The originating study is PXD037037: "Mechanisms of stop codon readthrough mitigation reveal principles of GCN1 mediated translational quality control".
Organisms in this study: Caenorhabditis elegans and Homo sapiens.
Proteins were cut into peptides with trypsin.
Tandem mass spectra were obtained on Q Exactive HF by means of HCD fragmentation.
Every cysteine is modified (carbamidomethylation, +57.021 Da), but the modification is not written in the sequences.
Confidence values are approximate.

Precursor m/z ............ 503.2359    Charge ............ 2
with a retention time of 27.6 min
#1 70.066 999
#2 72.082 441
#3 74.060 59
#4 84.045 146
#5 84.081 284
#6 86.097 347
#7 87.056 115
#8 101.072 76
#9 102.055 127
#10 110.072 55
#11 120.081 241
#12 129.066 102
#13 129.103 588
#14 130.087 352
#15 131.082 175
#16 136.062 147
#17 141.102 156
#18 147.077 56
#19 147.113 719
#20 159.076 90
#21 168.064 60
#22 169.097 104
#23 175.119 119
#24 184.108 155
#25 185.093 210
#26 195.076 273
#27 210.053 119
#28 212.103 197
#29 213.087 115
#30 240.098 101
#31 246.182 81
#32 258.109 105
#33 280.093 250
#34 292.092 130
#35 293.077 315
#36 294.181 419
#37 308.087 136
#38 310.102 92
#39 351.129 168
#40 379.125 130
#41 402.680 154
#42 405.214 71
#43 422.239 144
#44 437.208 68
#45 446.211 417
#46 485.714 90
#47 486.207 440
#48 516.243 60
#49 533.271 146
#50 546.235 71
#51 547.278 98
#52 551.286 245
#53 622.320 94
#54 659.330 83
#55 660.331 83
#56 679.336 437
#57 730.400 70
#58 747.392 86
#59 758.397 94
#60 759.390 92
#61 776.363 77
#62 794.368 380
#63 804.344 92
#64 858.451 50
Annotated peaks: 70.066 [P immonium], 84.045 [E-H2O immonium], 84.081 [K-NH3 immonium], 87.056 [a_1+], 101.072 [Q immonium], 102.055 [E immonium], 120.081 [F immonium], 129.066 [int GA], 129.103 [y_1-H2O+], 130.087 [y_1-NH3+], 147.113 [y_1+], 184.108 [a_2+], 185.093 [int PD-CO], 195.076 [b_2-NH3+], 212.103 [b_2+], 213.087 [int PD], 240.098 [int EQ-H2O], 258.109 [int EQ], 294.181 [y_2+], 310.102 [b_3-NH3+], 405.214 [y_3-NH3+], 422.239 [y_3+], 437.208 [y_8-H2O++], 446.211 [y_8++], 533.271 [y_4-H2O+], 551.286 [y_4+], 622.320 [y_5+], 679.336 [y_6+], 776.363 [y_7-H2O+], 794.368 [y_7+]
Sequences that fit: {"NPDGAEQFK": "high, 99%"}
Mods: none; Formula: C43H64N12O16; Bond coverage: 8 of 8; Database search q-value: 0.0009; Source protein: DNaJ domain (Prokaryotic heat shock protein) (dnj-12, O45502); Position in protein: 38-46; Organism: Caenorhabditis elegans